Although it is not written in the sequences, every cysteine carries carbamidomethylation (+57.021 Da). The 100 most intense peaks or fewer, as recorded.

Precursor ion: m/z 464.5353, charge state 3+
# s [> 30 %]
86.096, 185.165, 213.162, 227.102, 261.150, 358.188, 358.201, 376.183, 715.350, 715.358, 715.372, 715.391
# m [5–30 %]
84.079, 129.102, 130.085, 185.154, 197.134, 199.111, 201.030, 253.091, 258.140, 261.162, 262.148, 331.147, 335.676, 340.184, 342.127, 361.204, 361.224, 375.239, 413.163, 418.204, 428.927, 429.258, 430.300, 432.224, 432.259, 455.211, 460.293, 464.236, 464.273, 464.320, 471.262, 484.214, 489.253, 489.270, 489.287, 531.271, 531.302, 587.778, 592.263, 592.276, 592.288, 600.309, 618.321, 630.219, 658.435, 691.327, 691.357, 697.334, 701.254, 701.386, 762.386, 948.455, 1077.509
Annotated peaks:
361.204	y(3)
592.276	y(5)
691.357	y(6)
762.386	y(7)
948.455	y(9)
1077.509	y(10)
587.778	y(11)^2
630.219	b(6)
701.254	b(7)
129.102	y(1)-H2O
130.085	y(1)-NH3
Assignment: GCPEDAAVCAVDK - fairly confident, 90%
Mods: only the fixed ones; Mass error: -1.2 ppm; Intensity explained: 12%; Bond coverage: 7 of 12; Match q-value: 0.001; Measured neutral mass: 1390.584 Da; Order not fixed by the main ion series: G1-C2, D5-A6, C9-A10, V11-K13

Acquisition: This one is from Homo sapiens. Protein digestion was performed with trypsin. Acquired on TripleTOF 5600.